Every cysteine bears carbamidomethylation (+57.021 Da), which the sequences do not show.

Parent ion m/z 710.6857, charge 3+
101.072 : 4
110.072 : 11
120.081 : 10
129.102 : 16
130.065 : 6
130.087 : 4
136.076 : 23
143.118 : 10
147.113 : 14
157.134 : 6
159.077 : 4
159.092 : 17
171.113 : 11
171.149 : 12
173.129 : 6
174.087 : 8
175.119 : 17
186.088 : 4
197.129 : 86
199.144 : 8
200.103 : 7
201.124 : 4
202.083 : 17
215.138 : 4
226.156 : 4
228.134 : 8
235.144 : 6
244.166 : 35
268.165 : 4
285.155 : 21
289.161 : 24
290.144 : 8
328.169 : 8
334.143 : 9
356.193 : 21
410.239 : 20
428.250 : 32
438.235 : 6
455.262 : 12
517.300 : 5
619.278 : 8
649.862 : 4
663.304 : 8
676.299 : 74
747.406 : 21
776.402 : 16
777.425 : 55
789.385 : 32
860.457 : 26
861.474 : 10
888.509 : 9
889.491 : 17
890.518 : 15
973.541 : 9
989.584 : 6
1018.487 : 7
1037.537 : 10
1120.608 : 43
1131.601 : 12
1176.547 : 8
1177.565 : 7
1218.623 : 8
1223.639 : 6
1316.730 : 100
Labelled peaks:
  143.118 a2+
  171.113 b2+
  175.119 y1+
  228.134 internal-GIG
  285.155 b3+
  289.161 y2+
  356.193 b4+
  438.235 b5-NH3+
  455.262 b5+
  619.278 y5+
  676.299 y6+
  789.385 y7+
  1018.487 y10+
  1176.547 y12+
Ranking:
* GLNAVVDDGIGTSAALGNTDNR [very high]
Chemical formula: C86H144N28O35 | Mass error: +0.2 ppm | Explained intensity: 25% | Backbone bonds with an ion: 11 of 21 | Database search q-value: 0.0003 | Species: Trypanosoma brucei | Observed mass: 2129.035 Da | Residues whose order the peaks leave open: G1-L2, V6-I10, G11-T12, S13-A15, N18-D20

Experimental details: The sample is from Trypanosoma brucei. Recorded for this sample: material: cells; time: bloodstream form. Protease used: trypsin. Source instrument: Q Exactive. Fragment m/z values are singly charged equivalents where a charge could be assigned, and as recorded otherwise.